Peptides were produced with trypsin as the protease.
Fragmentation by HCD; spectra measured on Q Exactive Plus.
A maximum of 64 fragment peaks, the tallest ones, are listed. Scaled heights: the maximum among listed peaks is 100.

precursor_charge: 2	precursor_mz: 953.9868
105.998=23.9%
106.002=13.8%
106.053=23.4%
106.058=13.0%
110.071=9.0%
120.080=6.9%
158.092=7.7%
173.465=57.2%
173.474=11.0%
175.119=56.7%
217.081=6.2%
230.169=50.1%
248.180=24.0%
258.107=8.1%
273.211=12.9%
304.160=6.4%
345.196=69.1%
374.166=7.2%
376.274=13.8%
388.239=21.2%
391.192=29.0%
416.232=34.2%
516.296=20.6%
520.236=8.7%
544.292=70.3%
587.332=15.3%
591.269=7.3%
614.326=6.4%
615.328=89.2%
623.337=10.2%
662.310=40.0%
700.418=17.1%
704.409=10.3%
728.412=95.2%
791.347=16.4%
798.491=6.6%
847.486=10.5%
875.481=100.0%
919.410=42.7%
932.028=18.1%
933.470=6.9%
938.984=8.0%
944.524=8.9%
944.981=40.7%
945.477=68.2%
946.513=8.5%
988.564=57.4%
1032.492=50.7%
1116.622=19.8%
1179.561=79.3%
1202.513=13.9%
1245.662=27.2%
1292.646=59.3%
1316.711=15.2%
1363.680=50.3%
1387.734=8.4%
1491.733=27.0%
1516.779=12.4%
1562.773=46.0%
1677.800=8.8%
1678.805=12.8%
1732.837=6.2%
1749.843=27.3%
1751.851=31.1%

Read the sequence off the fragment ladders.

The precursor, m/z 953.9868 with charge state 2+, has neutral mass 1905.959 Da.

y fragments, read from the C-terminus, starting with one water and one proton (19.018):
y1 175.119: +156.101 = R
y2 304.160: +129.041 = E
y3 391.192: +87.032 = S
y4 520.236: +129.044 = E
y5 591.269: +71.033 = A
y6 662.310: +71.041 = A
y7 791.347: +129.037 = E
y8 919.410: +128.063 = Q
y9 1032.492: +113.082 = L/I
y10 1179.561: +147.069 = F
y11 1292.646: +113.085 = L/I
y12 1363.680: +71.034 = A
y13 1491.733: +128.053 = Q
y14 1562.773: +71.040 = A
Step from the last y ion to MH+: 344.19 = D with the terminal +229.16

b ions: N-terminus first, starting mass one proton (1.007):
b1 345.196: +344.189 = D with the terminal +229.16
b2 416.232: +71.036 = A
b3 544.292: +128.060 = Q
b4 615.328: +71.036 = A
b5 728.412: +113.084 = L/I
b6 875.481: +147.069 = F
b7 988.564: +113.083 = L/I
b8 1116.622: +128.058 = Q
b9 1245.662: +129.040 = E
b10 1316.711: +71.049 = A
b11 1387.734: +71.023 = A
b12 1516.779: +129.045 = E
Going from the last b ion to the whole peptide (MH+ minus water): 372.18 = a gap consistent with W + W

Matched to [TMT6plex]-DAQALFIQEAAESER, 1905.964 Da calc. The masses do not tell L from I, so that choice is not read from the ladders.

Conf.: 99%
What each peak is: 120.08 -> F immonium | 158.09 -> y1-NH3 | 175.12 -> y1 | 217.08 -> internal-ES | 230.17 -> whole tag | 258.11 -> internal-QE | 304.16 -> y2 | 345.20 -> b1 | 374.17 -> y3-NH3 | 388.24 -> a2 | 391.19 -> y3 | 416.23 -> b2 | 516.30 -> a3 | 520.24 -> y4 | 544.29 -> b3 | 587.33 -> a4 | 591.27 -> y5 | 615.33 -> b4 | 662.31 -> y6 | 700.42 -> a5 | 728.41 -> b5 | 791.35 -> y7 | 847.49 -> a6 | 875.48 -> b6 | 919.41 -> y8 | 944.98 -> p-H2O 2+ | 945.48 -> p-NH3 2+ | 988.56 -> b7 | 1032.49 -> y9 | 1116.62 -> b8 | 1179.56 -> y10 | 1245.66 -> b9 | 1292.65 -> y11 | 1316.71 -> b10 | 1363.68 -> y12 | 1387.73 -> b11 | 1491.73 -> y13 | 1516.78 -> b12 | 1562.77 -> y14